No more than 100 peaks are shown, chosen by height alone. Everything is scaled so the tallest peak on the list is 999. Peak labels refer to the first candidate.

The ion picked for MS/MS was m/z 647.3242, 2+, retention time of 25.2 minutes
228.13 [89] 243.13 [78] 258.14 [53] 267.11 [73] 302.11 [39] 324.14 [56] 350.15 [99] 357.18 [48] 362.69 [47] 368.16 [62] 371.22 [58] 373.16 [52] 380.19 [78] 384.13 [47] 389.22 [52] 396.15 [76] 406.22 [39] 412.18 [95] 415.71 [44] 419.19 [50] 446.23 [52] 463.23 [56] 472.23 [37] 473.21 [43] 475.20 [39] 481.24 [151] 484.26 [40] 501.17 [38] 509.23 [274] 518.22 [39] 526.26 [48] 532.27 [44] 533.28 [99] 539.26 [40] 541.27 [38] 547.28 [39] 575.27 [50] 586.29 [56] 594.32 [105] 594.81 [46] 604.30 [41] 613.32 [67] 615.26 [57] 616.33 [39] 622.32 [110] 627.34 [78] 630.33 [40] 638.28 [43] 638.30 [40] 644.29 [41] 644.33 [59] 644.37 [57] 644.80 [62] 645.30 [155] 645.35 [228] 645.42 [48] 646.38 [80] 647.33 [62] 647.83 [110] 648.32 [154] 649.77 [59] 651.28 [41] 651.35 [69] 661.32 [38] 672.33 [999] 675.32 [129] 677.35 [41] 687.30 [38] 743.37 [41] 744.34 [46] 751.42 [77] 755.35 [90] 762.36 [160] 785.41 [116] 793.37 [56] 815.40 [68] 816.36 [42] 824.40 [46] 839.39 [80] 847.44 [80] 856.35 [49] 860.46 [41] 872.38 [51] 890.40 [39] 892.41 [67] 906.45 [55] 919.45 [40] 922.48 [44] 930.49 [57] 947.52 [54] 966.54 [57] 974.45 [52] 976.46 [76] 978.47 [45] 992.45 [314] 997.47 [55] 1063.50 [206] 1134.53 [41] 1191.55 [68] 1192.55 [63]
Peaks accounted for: [(446.23, "y4"), (575.27, "y5 +E"), (672.33, "y6 +P"), (785.41, "y7 +I"), (922.48, "y8 +H"), (526.26, "y9(2+) +E"), (243.13, "b2 +LE"), (509.23, "b4 +EH"), (622.32, "b5 +I"), (604.30, "b5-H2O"), (415.71, "b7-H2O(2+)"), (481.24, "a4"), (594.32, "a5"), (380.19, "internal EHI"), (396.15, "internal EEH")]
Best hit: LEEHIPESPSR
How sure: 0.99
Mods: none
Theoretical neutral mass: 1292.6361 Da
Share of listed intensity explained: 29%
Neutral mass: 1292.634 Da
Order not shown by the fragments: L1-E2, S8-R11

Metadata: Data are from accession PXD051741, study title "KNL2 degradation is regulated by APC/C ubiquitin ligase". The sample was prepared from Arabidopsis thaliana. Sample conditions: extract: IgG bead affinity purification, in-gel tryptic digest. Cleaved with trypsin. Instrument | maXis.